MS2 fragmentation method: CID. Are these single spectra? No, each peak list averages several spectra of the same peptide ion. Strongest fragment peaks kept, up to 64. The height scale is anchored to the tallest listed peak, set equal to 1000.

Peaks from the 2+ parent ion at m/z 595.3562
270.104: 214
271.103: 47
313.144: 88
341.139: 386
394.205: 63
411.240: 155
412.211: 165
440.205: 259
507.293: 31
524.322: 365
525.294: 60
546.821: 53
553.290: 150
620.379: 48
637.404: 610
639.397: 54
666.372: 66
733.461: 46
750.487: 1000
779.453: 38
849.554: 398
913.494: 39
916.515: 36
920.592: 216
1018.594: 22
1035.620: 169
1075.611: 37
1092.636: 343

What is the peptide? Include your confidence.
* PGDAVILLHVR	99%

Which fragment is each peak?
270.104 → b3
271.103 → b3 isotope
313.144 → a4
341.139 → b4
411.240 → y3
412.211 → a5
440.205 → b5
507.293 → y4-NH3
524.322 → y4
525.294 → a6
546.821 → y10²⁺
553.290 → b6
620.379 → y5-NH3
637.404 → y5
666.372 → b7
733.461 → y6-NH3
750.487 → y6
779.453 → b8
849.554 → y7
916.515 → b9
920.592 → y8
1018.594 → y9-NH3
1035.620 → y9
1075.611 → y10-NH3
1092.636 → y10

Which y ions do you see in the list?
y3, y4, y5, y6, y7, y8, y9 and y10.

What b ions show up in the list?
b3, b4, b5, b6, b7, b8 and b9.

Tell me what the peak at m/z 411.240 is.
The peak at m/z 411.240 comes from y3, that is, the last 3 residues (HVR), charge 1+.